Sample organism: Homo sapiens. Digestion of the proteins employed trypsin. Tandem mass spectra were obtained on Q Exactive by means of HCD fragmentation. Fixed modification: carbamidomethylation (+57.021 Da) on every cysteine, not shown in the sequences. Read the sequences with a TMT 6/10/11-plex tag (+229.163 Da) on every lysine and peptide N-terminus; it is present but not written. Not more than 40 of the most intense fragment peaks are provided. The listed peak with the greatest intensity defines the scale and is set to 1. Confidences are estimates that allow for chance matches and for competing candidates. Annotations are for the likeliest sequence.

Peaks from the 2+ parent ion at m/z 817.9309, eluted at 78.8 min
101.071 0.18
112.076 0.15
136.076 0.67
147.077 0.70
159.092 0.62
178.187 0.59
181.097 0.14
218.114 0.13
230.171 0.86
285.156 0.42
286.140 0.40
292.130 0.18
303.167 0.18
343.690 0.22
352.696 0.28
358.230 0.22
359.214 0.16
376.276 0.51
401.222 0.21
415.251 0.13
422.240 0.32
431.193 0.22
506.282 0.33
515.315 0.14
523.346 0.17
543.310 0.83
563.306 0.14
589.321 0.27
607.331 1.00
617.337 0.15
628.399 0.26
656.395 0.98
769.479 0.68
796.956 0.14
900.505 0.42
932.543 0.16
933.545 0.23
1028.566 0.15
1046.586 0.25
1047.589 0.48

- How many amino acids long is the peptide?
  Number of residues: 12.

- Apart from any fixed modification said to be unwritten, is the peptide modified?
  Modifications to report: none.

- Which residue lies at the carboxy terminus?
  That is glutamine (Q).

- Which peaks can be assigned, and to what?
  y1 147.077; y2 218.114; b1 358.230; b2 415.251; b3 543.310; b4 656.395; b5 769.479; b6 932.543; b7 1046.586; b7-18 1028.566; a3 515.315; a4 628.399; Q immonium 101.071; Y immonium 136.076; W immonium 159.092; tag ion 230.171

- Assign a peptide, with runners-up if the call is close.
  QGQIIYNWQGAQ
Reliability: 0.99
Other candidates: none found

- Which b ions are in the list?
  b1, b2, b3, b4, b5, b6 and b7.

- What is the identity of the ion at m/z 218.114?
  The peak at m/z 218.114 is y2: the last 2 residues (AQ), charge 1+.

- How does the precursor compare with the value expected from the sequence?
  Theory gives m/z 817.9280; the error is then +3.5 ppm.

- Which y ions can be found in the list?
  y1 and y2.